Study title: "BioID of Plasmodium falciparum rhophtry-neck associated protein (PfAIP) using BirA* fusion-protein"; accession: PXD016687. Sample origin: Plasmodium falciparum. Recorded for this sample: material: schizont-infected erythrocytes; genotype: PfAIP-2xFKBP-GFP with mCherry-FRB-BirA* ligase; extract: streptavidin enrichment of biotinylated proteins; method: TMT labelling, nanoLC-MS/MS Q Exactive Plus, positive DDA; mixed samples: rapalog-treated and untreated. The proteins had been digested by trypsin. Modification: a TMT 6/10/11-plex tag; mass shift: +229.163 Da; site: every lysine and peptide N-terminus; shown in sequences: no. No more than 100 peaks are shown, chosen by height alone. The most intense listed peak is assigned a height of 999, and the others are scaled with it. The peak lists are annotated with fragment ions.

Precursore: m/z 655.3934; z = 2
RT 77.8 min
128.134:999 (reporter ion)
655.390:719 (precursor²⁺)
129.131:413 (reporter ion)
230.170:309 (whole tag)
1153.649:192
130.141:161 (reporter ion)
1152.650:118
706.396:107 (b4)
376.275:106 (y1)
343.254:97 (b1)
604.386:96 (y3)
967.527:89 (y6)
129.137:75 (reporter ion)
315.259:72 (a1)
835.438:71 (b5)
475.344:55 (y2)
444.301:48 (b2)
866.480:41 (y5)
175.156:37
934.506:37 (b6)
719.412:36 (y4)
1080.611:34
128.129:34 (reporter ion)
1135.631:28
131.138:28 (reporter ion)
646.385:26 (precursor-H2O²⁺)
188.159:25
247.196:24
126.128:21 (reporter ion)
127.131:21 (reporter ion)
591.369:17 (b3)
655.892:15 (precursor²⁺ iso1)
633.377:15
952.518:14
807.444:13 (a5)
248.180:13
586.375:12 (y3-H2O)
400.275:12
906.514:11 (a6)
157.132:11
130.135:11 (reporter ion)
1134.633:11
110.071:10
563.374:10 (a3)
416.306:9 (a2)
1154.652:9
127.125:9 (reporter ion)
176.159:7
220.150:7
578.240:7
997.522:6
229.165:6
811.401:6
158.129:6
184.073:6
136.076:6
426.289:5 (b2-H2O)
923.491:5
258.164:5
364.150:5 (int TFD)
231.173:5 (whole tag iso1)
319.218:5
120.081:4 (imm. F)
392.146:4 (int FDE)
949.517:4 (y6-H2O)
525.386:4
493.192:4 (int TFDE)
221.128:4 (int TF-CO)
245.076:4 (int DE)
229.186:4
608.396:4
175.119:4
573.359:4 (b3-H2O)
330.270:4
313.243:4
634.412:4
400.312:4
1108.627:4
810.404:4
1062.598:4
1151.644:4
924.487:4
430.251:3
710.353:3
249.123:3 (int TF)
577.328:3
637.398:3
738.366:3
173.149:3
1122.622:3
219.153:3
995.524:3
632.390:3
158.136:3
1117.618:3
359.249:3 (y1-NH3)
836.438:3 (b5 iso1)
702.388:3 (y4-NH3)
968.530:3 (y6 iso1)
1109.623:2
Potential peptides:
1. LTFDEVK (99%)
Formula: C55[13C]8H102N10[15N]2O17
Calculated monoisotopic mass: 1308.7695 Da
Share of listed intensity explained: 84%
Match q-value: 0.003
Organism: Plasmodium falciparum
Observed mass: 1308.772 Da
Cleavage: one end was not made by the enzyme